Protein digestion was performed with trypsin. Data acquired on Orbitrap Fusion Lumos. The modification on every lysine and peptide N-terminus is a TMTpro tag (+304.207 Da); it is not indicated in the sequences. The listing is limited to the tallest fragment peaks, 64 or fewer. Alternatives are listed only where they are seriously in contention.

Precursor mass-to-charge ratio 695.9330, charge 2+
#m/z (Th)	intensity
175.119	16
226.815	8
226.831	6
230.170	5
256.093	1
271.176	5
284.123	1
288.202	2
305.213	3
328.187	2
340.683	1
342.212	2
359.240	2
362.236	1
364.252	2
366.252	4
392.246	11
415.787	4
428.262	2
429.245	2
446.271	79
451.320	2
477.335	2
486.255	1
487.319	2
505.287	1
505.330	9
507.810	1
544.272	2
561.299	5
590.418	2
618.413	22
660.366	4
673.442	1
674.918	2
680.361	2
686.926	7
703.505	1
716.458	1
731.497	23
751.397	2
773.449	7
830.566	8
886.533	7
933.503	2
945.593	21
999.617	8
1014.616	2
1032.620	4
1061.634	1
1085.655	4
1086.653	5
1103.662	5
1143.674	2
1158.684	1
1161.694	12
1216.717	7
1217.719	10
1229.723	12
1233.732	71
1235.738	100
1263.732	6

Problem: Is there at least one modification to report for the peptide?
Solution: Negative.

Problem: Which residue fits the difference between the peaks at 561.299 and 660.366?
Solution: Gap of 99.067 observed, consistent with residue mass 99.068 for valine (V).

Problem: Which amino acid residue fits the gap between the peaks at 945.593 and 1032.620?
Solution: Gap: 87.027 | Match: serine (S) | Residue mass: 87.032

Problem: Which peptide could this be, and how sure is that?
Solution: SLLLVDSALR
Confidence: 99%

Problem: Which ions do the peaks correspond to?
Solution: 175.12 = y1+, 271.18 = y2-NH3+, 288.20 = y2+, 305.21 = tag ion, 328.19 = internal-LVD, 342.21 = y3-NH3+, 359.24 = y3+, 364.25 = a1+, 392.25 = b1+, 428.26 = y4-H2O+, 429.25 = y4-NH3+, 446.27 = y4+, 477.34 = a2+, 487.32 = b2-H2O+, 505.33 = b2+, 544.27 = y5-NH3+, 561.30 = y5+, 590.42 = a3+, 618.41 = b3+, 660.37 = y6+, 686.93 = precursor-H2O++, 703.51 = a4+, 731.50 = b4+, 773.45 = y7+, 830.57 = b5+, 886.53 = y8+, 945.59 = b6+, 999.62 = y9+, 1014.62 = b7-H2O+, 1032.62 = b7+, 1085.66 = b8-H2O+, 1103.66 = b8+